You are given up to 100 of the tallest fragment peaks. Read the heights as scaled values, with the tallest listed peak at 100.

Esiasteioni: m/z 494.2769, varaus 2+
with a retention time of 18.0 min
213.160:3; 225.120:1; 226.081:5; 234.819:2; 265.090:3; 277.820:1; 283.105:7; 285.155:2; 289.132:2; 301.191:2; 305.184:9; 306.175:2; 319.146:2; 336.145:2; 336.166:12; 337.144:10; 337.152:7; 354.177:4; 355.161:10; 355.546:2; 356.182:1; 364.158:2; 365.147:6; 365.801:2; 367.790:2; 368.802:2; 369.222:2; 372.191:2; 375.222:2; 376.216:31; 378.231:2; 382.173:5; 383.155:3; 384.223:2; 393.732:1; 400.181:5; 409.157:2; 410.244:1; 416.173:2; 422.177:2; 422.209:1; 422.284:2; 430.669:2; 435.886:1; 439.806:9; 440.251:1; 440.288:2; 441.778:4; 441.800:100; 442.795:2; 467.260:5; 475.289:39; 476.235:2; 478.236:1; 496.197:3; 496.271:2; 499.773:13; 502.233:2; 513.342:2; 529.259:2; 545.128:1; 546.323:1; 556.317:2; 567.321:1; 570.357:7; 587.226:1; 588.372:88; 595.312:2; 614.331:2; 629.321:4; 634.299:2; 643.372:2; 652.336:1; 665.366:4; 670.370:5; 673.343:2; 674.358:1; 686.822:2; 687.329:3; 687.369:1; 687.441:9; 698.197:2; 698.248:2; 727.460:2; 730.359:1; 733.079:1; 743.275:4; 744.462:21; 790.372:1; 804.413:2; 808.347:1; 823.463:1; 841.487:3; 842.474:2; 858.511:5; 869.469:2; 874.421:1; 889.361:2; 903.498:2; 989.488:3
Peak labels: y_3 +TGK 305.184; y_4 +A 376.216; y_5 +V 475.289; y_6 +I 588.372; y_7 +V 687.441; y_8 +G 744.462; y_9 +N 858.511; b_4 400.181; y_6-H2O 570.357; y_9-NH3 841.487; b_2-H2O 226.081; b_3-H2O 283.105; b_4-H2O 382.173; b_4-NH3 383.155; b_6-NH3 595.312; b_7-H2O 665.366; a_4 372.191; VI internal 213.160; NGVI internal 384.223
Best candidate: ENGVIVATGK (confident)
Molecular formula: C42H74N12O15
Calculated mass: 986.5397 Da
Error: -0.4 ppm
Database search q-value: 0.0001
Source protein: Flagellar hook protein FlgE (flgE, P35806)
Protein's organism: Caulobacter vibrioides
Neutral mass: 986.539 Da
Order not shown by the fragments: T8-K10

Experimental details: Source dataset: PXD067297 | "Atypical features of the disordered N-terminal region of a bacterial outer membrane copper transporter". The sample under study is from Caulobacter vibrioides NA1000. Experimental condition: strain: NA1000; medium: PYE. Protein digestion was performed with trypsin. Acquired on timsTOF Pro.